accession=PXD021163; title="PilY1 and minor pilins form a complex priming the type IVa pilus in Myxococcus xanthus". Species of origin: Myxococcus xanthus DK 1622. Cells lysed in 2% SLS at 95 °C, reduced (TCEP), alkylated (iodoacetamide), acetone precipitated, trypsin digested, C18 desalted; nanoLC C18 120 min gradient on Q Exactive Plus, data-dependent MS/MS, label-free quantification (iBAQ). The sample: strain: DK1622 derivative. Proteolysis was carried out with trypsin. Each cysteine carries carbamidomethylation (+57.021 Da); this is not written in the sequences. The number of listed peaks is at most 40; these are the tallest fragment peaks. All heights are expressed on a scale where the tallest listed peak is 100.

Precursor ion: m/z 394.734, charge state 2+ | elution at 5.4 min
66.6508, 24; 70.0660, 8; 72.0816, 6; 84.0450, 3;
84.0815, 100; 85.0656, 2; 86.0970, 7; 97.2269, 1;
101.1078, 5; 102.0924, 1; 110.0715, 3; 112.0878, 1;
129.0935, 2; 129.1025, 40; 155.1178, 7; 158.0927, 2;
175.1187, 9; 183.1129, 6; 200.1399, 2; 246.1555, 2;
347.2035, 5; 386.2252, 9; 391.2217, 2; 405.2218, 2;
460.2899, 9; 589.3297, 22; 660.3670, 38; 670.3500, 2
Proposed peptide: KAELTAR (0.99)
PTMs: none; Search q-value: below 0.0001; Source protein: Outer membrane efflux protein domain protein (MXAN_6487, Q1CYB4); Position in protein: 335-341; Precursor neutral mass: 787.453 Da
Ions assigned:
  84.0815 Imm-K-17
  660.3670 y6
  589.3297 y5
  460.2899 y4
  386.2252 p-17^2+
  175.1187 y1
  86.0970 Imm-L/I
  183.1129 b2-17
  101.1078 a1
  347.2035 y3
  84.0450 Imm-E-18
  200.1399 b2
  158.0927 y1-17
  246.1555 y2
  112.0878 Imm-R-17